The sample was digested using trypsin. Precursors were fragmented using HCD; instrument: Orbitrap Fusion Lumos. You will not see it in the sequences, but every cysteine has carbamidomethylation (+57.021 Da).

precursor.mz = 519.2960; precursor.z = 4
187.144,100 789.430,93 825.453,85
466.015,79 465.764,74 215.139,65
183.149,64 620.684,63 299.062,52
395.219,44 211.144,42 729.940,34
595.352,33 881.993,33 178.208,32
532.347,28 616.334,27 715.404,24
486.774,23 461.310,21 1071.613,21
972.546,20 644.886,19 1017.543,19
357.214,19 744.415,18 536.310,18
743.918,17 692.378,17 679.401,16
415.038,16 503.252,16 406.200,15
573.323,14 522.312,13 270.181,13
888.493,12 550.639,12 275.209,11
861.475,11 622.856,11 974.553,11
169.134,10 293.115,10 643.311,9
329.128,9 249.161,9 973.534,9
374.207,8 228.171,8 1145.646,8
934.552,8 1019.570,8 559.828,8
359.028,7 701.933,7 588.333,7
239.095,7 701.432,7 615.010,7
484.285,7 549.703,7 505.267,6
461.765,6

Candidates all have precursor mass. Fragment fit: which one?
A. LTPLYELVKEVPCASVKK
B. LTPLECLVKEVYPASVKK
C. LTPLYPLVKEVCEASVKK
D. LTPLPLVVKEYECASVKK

Candidate A, LTPLYELVKEVPCASVKK.

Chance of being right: 0.99
Fragment matches: 275.209 y_2+; 461.310 y_4+; 532.347 y_5+; 692.378 y_6+; 789.430 y_7+; 395.219 y_7++; 888.493 y_8+; 1017.543 y_9+; 1145.646 y_10+; 573.323 y_10++; 622.856 y_11++; 679.401 y_12++; 743.918 y_13++; 825.453 y_14++; 550.639 y_14+++; 881.993 y_15++; 620.684 y_16+++; 465.764 y_16++++; 215.139 b_2+; 187.144 a_2+; 183.149 internal PL-CO; 211.144 internal PL; 228.171 internal VK; 293.115 internal YE; 329.128 internal PCA; 357.214 internal VKE; 374.207 internal PLY; 406.200 internal LYE; 503.252 internal PLYE; 505.267 internal YELV; 616.334 internal PLYEL; 715.404 internal PLYELV; 466.015 y_16++++ isotope; 744.415 y_13++ isotope